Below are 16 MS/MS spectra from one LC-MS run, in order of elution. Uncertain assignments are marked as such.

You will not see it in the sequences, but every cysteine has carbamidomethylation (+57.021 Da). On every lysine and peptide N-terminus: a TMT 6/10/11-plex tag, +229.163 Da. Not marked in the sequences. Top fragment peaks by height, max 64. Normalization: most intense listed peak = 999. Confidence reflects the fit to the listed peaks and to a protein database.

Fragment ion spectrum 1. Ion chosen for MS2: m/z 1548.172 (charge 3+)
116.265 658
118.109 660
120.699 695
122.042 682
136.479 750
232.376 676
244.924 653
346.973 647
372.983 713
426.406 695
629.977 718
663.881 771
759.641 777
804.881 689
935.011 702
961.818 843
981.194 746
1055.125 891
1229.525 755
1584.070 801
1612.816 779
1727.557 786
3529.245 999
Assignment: LAARIVDTPCNEMN[+0.9840]TDIFLEEIIQVGKELGITPTIIR [very weak] or LAARIVDTPCN[+0.9840]EMNTDIFLEEIIQVGKELGITPTIIR [very weak] or LAARIVDTPCNEMNTDIFLEEIIQVGKELGITPTIIR via the M+1 peak [very weak] or LAARIVDTPCNEMNTDIFLEEIIQ[+0.9840]VGKELGITPTIIR [very weak]
A deamidated peptide is hard to tell from a heavier isotope of the unmodified one.
Matched peaks (best match): y17++ = 1055.125, b10++ = 663.881

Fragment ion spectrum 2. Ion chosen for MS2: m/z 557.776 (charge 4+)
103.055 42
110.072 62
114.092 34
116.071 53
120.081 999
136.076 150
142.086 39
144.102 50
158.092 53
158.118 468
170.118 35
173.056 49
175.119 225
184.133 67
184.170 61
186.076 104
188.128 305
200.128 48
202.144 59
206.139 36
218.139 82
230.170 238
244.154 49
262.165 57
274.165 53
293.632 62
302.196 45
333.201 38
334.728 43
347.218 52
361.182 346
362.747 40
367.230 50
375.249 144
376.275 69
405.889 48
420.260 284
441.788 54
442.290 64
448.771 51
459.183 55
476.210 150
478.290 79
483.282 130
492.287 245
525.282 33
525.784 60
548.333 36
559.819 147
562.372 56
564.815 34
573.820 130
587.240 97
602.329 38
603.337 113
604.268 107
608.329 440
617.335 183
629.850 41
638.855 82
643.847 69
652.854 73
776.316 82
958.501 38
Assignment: HKDGSYSAFGDQN[+0.9840]GER via the M+1 peak [strong]
Matched peaks: y1+ = 175.119, y3+ = 361.182, y4+ = 476.210, y5+ = 604.268, y7+ = 776.316, b1+ = 367.230, b2++ = 362.747, b3++ = 420.260, b4++ = 448.771, b5++ = 492.287, b6++ = 573.820, b7++ = 617.335, b8++ = 652.854, y1-NH3+ = 158.092, y4-NH3+ = 459.183, y5-NH3+ = 587.240, y5-H2O++ = 293.632, b5-H2O++ = 483.282, b6-H2O++ = 564.815, b7-H2O++ = 608.329, b8-H2O++ = 643.847, int(DG) = 173.056, imm. H = 110.072, imm. F = 120.081, imm. Y = 136.076, cleaved tag = 230.170

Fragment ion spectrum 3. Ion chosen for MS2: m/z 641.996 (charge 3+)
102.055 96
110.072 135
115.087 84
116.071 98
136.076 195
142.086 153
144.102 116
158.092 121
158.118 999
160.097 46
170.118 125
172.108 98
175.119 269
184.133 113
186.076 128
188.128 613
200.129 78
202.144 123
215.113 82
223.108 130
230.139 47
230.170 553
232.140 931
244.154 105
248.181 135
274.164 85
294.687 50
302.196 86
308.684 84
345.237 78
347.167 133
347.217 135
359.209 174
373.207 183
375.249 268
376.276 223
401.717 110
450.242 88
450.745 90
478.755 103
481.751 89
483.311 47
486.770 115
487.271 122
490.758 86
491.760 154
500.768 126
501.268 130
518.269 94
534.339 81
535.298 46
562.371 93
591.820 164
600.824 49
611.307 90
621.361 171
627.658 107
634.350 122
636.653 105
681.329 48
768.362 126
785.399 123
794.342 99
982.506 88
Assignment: RTEEGPTLSYGRDGR via the M+1 peak [strong]
Matched peaks: y1+ = 175.119, y2+ = 232.140, y3+ = 347.167, b3++ = 308.684, b4++ = 373.207, b5++ = 401.717, b6++ = 450.242, b7++ = 500.768, b9++ = 600.824, y1-NH3+ = 158.092, y2-NH3+ = 215.113, b5-NH3+ = 785.399, b7-H2O+ = 982.506, b7-H2O++ = 491.760, b9-H2O++ = 591.820, imm. E = 102.055, imm. Y = 136.076, cleaved tag = 230.170, b6++ iso1 = 450.745, b7++ iso1 = 501.268

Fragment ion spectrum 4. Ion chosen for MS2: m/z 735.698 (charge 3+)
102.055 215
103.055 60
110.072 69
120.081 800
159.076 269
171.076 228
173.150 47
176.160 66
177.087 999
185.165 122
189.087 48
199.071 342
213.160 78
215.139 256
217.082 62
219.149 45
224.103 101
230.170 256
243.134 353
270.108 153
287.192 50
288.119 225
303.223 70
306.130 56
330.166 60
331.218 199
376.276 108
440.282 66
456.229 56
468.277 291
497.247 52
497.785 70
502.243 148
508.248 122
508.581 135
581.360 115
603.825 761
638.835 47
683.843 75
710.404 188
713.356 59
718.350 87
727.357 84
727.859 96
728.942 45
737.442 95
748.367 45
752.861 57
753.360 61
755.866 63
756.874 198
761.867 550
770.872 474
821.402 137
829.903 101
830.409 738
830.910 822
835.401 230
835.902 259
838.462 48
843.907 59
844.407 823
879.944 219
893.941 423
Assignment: THIEQRPDCSSFVIESA [very strong]
Matched peaks: y2+ = 177.087, y3+ = 306.130, b1+ = 331.218, b2+ = 468.277, b3+ = 581.360, b4+ = 710.404, b5+ = 838.462, b6++ = 497.785, b8++ = 603.825, b9++ = 683.843, b10++ = 727.357, b11++ = 770.872, b12++ = 844.407, b13++ = 893.941, y2-H2O+ = 159.076, y3-H2O+ = 288.119, y8-H2O+ = 821.402, b10-H2O++ = 718.350, b11-H2O++ = 761.867, b12-H2O++ = 835.401, a1+ = 303.223, a2+ = 440.282, int(VI-CO) = 185.165, int(ES-CO) = 189.087, int(ES-H2O) = 199.071, int(VI) = 213.160, int(IE-CO) = 215.139, int(ES) = 217.082, int(IE) = 243.134, int(IES) = 330.166, int(QRPD) = 497.247, int(HIEQ) = 508.248, imm. E = 102.055, imm. H = 110.072, imm. F = 120.081, cleaved tag = 230.170, b10++ iso1 = 727.859, b12-H2O++ iso1 = 835.902

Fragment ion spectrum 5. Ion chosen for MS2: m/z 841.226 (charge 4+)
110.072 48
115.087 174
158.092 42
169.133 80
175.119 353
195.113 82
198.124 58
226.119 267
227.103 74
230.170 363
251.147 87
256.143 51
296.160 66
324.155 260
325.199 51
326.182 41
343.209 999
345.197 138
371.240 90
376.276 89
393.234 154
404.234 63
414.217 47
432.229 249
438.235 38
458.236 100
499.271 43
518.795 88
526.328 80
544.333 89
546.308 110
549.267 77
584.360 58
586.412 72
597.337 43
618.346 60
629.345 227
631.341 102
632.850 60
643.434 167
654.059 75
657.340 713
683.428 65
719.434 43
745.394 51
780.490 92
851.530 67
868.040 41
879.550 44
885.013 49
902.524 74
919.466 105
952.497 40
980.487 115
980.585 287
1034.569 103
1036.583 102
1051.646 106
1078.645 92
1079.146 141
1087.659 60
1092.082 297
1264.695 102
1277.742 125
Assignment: DSPQPPEPQPVPEKVPEPKPEPVR via the M+1 peak [strong]
Matched peaks: y1+ = 175.119, y3+ = 371.240, y5+ = 597.337, y7+ = 1051.646, y7++ = 526.328, y9+ = 1277.742, y13++ = 980.585, y13+++ = 654.059, y15++ = 1078.645, y15+++ = 719.434, b1+ = 345.197, b2+ = 432.229, b4+ = 657.340, b7+ = 980.487, y1-NH3+ = 158.092, b2-H2O+ = 414.217, a2+ = 404.234, a4+ = 629.345, a7+ = 952.497, int(PPE) = 324.155, int(PQPPE) = 549.267, int(PEK) = 584.360, int(VPEK) = 683.428, int(PVPEKV) = 879.550, cleaved tag = 230.170, y15++ iso1 = 1079.146

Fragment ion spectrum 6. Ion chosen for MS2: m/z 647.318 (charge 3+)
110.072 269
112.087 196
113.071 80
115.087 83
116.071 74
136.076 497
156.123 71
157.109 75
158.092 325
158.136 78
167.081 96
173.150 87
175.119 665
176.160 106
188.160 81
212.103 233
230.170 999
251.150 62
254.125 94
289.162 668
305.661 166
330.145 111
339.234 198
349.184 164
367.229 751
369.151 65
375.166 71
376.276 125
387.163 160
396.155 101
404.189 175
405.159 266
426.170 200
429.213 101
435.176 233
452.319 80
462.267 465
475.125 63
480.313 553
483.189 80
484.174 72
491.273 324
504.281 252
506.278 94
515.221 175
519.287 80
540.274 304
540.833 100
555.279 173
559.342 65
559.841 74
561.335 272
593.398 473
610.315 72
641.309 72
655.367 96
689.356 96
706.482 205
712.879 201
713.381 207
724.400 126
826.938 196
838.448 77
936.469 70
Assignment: HILIYSDVAQEDGGR and a calcium ion in place of two protons (+37.947 Da), position not fixed by the fragments [strong]
Matched peaks: y1+ = 175.119, y3+ = 289.162, y4+ = 404.189, b1+ = 367.229, b2+ = 480.313, b3+ = 593.398, b4+ = 706.482, b7++ = 555.279, y1-H2O+ = 157.109, y1-NH3+ = 158.092, y4-NH3+ = 387.163, y5-H2O+ = 515.221, y9-NH3++ = 484.174, a1+ = 339.234, a2+ = 452.319, prec-H2O+++ = 641.309, imm. H = 110.072, imm. R-NH3 = 112.087, imm. Y = 136.076, cleaved tag = 230.170

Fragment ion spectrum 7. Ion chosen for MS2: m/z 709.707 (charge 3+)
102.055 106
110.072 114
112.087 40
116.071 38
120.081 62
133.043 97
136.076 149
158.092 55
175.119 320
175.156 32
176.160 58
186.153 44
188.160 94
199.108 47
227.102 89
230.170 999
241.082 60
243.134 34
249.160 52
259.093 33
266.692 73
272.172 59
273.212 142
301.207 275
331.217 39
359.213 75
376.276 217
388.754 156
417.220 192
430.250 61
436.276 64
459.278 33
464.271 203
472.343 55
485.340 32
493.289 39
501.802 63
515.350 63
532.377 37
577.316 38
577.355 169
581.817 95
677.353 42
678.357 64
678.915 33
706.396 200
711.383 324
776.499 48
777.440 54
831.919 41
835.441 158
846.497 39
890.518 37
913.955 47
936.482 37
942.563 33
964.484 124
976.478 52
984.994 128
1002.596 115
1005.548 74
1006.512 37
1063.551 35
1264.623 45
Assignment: AYLEEECPEMLKR via the M+1 peak [very strong]
Matched peaks: y1+ = 175.119, y2+ = 532.377, y2++ = 266.692, y4+ = 776.499, y4++ = 388.754, y6+ = 1002.596, y6++ = 501.802, y7++ = 581.817, y11++ = 831.919, b1+ = 301.207, b2+ = 464.271, b3+ = 577.355, b4+ = 706.396, b5+ = 835.441, b6+ = 964.484, y1-NH3+ = 158.092, y2-NH3+ = 515.350, y6-NH3++ = 493.289, a1+ = 273.212, a2+ = 436.276, a6+ = 936.482, prec++ = 1063.551, int(PE-CO) = 199.108, int(PE) = 227.102, int(EE-H2O) = 241.082, int(LE) = 243.134, int(EE) = 259.093, imm. E = 102.055, imm. R-NH3 = 112.087, imm. C(cam) = 133.043, imm. Y = 136.076, cleaved tag = 230.170

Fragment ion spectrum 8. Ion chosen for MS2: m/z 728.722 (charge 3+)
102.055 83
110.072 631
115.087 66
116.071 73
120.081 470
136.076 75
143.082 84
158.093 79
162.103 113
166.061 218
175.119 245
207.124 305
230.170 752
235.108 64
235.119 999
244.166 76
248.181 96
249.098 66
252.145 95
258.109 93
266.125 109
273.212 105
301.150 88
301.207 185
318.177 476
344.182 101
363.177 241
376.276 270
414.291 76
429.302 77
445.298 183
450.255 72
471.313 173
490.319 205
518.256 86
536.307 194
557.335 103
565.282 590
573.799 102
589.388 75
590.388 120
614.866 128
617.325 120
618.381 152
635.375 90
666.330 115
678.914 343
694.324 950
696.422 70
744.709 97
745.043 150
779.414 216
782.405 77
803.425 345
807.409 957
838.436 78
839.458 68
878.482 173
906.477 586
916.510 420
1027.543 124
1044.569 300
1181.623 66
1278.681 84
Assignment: GYDELVPHQISVVAEE[+14.0157]R [strong]
Matched peaks: y1+ = 175.119, y2+ = 318.177, y4+ = 518.256, y5+ = 617.325, y7+ = 803.425, y8+ = 916.510, y9+ = 1044.569, y10+ = 1181.623, y11+ = 1278.681, b2+ = 450.255, b3+ = 565.282, b4+ = 694.324, b5+ = 807.409, b6+ = 906.477, y1-NH3+ = 158.093, y2-NH3+ = 301.150, y9-NH3+ = 1027.543, a4+ = 666.330, a5+ = 779.414, a6+ = 878.482, int(PH-CO) = 207.124, int(PH) = 235.119, int(HQ) = 266.125, int(PHQ) = 363.177, imm. E = 102.055, imm. H = 110.072, imm. Y = 136.076, cleaved tag = 230.170

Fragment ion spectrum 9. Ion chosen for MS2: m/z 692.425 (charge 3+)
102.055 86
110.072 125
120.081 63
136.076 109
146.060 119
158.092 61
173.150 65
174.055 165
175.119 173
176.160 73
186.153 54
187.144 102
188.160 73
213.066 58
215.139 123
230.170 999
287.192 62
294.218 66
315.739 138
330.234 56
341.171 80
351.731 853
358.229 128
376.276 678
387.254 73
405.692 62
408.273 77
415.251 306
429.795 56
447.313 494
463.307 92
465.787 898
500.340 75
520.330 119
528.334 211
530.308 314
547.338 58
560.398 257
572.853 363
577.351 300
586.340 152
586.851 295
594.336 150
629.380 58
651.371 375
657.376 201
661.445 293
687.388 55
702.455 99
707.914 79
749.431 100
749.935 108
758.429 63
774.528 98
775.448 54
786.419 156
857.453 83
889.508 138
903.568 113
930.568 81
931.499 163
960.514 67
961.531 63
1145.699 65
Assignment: no reliable match

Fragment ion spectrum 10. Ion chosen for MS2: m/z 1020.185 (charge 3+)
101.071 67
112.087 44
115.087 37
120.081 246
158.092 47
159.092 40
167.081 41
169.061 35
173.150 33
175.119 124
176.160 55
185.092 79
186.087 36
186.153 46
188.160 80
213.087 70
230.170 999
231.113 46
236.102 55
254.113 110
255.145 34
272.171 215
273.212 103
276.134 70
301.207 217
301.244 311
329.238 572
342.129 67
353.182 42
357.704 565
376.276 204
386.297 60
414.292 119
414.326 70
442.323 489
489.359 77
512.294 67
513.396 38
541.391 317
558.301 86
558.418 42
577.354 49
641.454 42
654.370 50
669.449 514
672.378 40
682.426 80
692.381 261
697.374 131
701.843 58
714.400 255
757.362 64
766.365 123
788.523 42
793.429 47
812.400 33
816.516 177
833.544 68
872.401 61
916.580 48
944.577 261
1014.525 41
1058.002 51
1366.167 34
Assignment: VIVQFQPSSVPDEWGTTQDGQTRPR via the M+1 peak [very weak]
Matched peaks: y1+ = 175.119, y2+ = 272.171, y6+ = 714.400, y6++ = 357.704, y12++ = 701.843, y13++ = 766.365, y15++ = 872.401, b1+ = 329.238, b2+ = 442.323, b3+ = 541.391, b4+ = 669.449, b5+ = 816.516, b6+ = 944.577, y1-NH3+ = 158.092, y2-NH3+ = 255.145, y4-NH3+ = 512.294, y6-NH3+ = 697.374, y7-NH3+ = 812.400, y13-H2O++ = 757.362, a1+ = 301.244, a2+ = 414.326, a3+ = 513.396, a4+ = 641.454, a5+ = 788.523, a6+ = 916.580, int(PS-H2O) = 167.081, int(PS) = 185.092, int(GQ) = 186.087, int(PD) = 213.087, int(QF) = 276.134, int(PDE) = 342.129, imm. Q = 101.071, imm. R-NH3 = 112.087, imm. F = 120.081, imm. W = 159.092, cleaved tag = 230.170

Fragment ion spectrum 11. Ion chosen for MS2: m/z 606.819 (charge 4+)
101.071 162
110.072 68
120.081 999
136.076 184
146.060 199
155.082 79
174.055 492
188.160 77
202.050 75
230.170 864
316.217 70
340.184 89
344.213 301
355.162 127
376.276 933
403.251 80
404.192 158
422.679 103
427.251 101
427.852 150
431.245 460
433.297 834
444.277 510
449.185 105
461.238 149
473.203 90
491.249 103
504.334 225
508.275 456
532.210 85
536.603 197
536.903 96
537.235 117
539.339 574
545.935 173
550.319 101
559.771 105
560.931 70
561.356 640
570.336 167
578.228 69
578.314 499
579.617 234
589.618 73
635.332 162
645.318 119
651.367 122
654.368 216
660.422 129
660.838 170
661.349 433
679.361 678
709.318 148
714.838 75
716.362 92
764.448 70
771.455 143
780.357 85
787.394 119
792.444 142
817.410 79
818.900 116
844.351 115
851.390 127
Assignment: NSFTIPSQPGIPEEVGAGK plus a calcium ion in place of two protons (+37.947 Da), site not determined [strong]
Matched peaks: y1+ = 376.276, y2+ = 433.297, y3+ = 504.334, y4+ = 561.356, y5+ = 660.422, y11++ = 660.838, b1+ = 344.213, b2+ = 431.245, b3+ = 578.314, b4+ = 679.361, b5+ = 792.444, y6-H2O+ = 771.455, b4-H2O+ = 661.349, a1+ = 316.217, a2+ = 403.251, a3+ = 550.319, a4+ = 651.367, a5+ = 764.448, int(PG) = 155.082, int(PGIPE[+37.9469]) = 532.210, imm. Q = 101.071, imm. F = 120.081, cleaved tag = 230.170

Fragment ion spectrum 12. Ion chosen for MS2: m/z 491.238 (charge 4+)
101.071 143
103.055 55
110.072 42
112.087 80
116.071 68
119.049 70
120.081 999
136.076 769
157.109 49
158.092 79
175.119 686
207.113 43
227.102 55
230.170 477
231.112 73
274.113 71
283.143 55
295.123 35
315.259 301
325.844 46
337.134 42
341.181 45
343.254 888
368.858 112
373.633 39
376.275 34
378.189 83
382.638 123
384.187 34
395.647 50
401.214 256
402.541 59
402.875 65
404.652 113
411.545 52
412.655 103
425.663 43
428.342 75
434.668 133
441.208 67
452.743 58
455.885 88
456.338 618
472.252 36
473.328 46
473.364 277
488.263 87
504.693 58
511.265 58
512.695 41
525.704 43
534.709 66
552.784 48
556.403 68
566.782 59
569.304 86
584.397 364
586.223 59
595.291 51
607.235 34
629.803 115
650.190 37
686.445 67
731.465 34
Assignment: LLQFYAETCPAPER with a calcium ion in place of two protons (+37.947 Da) (unlocalised) [strong]
Matched peaks: y1+ = 175.119, y3+ = 401.214, y4+ = 472.252, y5+ = 569.304, y9++ = 534.709, b1+ = 343.254, b2+ = 456.338, b3+ = 584.397, b4+ = 731.465, y1-H2O+ = 157.109, y1-NH3+ = 158.092, y3-NH3+ = 384.187, y9-H2O++ = 525.704, y10-H2O++ = 607.235, a1+ = 315.259, a2+ = 428.342, a3+ = 556.403, int(PE) = 227.102, imm. Q = 101.071, imm. R-NH3 = 112.087, imm. F = 120.081, imm. Y = 136.076, cleaved tag = 230.170

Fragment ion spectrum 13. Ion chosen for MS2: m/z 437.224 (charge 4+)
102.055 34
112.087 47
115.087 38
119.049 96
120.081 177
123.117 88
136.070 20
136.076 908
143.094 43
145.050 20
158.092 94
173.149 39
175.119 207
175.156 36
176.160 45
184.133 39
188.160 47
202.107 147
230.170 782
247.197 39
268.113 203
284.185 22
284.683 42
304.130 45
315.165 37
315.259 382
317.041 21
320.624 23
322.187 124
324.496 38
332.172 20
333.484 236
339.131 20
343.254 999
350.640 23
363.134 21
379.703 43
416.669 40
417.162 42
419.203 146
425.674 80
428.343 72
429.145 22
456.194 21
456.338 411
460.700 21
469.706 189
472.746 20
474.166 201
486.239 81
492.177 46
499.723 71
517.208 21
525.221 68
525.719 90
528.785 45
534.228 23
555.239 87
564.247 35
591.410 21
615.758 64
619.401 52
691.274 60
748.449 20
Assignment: LLYEANLPENFR, carrying a calcium ion in place of two protons (+37.947 Da) at an undetermined site [strong]
Matched peaks: y1+ = 175.119, y2+ = 322.187, y5++ = 350.640, y8++ = 499.723, y9++ = 564.247, b1+ = 343.254, b2+ = 456.338, b3+ = 619.401, b4+ = 748.449, y1-NH3+ = 158.092, y3-NH3+ = 419.203, y9-H2O++ = 555.239, a1+ = 315.259, a2+ = 428.343, a3+ = 591.410, int(NLPE[+37.9469]) = 492.177, imm. E = 102.055, imm. R-NH3 = 112.087, imm. F = 120.081, imm. Y = 136.076, cleaved tag = 230.170

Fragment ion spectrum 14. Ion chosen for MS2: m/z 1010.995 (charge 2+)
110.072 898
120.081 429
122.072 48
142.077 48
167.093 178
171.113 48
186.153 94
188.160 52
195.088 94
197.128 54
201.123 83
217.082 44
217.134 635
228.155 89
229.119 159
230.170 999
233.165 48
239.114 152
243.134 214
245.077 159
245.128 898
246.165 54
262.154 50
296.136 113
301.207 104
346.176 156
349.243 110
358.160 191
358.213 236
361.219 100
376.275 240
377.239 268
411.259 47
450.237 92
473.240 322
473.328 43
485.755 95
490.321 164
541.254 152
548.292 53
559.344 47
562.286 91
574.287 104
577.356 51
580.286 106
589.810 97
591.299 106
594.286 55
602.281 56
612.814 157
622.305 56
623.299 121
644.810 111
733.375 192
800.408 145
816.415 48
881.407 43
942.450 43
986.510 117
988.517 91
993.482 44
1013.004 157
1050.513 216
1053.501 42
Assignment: SM[+31.9898]AASGNLGHTPFLDEL [weak]
Matched peaks: y6+ = 733.375, b4+ = 622.305, b8+ = 993.482, b9+ = 1050.513, b10++ = 594.286, b11++ = 644.810, y2-H2O+ = 243.134, y3-H2O+ = 358.160, y7-H2O+ = 816.415, y10-H2O++ = 562.286, int(GHT) = 296.136, int(TPF) = 346.176, int(PFL) = 358.213, int(PFLD) = 473.240, int(PFLDE) = 602.281, imm. H = 110.072, imm. F = 120.081, cleaved tag = 230.170

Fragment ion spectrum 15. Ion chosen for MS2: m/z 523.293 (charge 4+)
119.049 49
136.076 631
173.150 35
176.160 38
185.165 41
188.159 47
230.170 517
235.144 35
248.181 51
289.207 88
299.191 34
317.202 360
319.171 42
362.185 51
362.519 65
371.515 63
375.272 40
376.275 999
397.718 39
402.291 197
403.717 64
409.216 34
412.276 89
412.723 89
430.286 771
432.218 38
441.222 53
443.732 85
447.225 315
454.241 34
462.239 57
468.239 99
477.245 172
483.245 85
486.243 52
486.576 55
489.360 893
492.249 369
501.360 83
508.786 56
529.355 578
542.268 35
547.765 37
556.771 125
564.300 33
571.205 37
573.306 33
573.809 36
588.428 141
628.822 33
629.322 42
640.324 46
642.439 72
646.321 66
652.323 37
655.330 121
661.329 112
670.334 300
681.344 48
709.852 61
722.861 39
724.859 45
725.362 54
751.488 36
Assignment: unidentified

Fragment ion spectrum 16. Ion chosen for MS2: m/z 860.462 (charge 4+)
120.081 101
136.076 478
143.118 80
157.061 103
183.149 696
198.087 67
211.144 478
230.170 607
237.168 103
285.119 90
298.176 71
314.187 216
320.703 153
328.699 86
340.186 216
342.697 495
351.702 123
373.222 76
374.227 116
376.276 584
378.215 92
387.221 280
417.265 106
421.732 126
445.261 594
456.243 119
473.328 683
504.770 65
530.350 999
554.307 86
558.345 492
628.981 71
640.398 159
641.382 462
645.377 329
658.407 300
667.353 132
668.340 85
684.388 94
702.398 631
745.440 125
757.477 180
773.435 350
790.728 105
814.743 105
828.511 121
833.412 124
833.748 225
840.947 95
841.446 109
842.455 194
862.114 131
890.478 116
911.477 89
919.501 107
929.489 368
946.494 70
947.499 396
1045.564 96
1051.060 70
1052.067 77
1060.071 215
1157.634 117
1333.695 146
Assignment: GSALSGASSPLYPLEVSFLPEAGLAVQGPK + a calcium ion in place of two protons (+37.947 Da) (site open) [strong]
Matched peaks: y1+ = 376.276, y2+ = 473.328, y2++ = 237.168, y3+ = 530.350, y4+ = 658.407, y5+ = 757.477, y6+ = 828.511, y11+ = 1333.695, y11++ = 667.353, y14++ = 840.947, y15++ = 890.478, y18++ = 1060.071, b2+ = 374.227, b3+ = 445.261, b4+ = 558.345, b5+ = 645.377, b6+ = 702.398, b7+ = 773.435, b9+ = 947.499, b11+ = 1157.634, y4-H2O+ = 640.398, y4-NH3+ = 641.382, y16-NH3++ = 946.494, y18-H2O++ = 1051.060, b6-H2O+ = 684.388, b8-H2O+ = 842.455, b9-H2O+ = 929.489, a3+ = 417.265, a7+ = 745.440, a9+ = 919.501, int(PL-CO) = 183.149, int(PL) = 211.144, int(SPL) = 298.176, int(PLE) = 340.186, imm. F = 120.081, imm. Y = 136.076, cleaved tag = 230.170, y14++ iso1 = 841.446

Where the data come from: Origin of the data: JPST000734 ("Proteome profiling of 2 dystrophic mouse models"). This one is from Mus musculus. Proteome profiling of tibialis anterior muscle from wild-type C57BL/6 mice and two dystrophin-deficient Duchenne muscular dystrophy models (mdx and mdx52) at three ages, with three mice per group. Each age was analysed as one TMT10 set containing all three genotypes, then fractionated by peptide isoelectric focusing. Sample conditions: strain: C57BL/6 background; material: tibialis anterior muscle; health: mixed: healthy and Duchenne muscular dystrophy models; multiplexed genotypes: wild type, mdx, mdx52 (3 mice each); fraction: IEF fraction 53. Digest: trypsin. MS/MS on Q Exactive, fragmentation by HCD.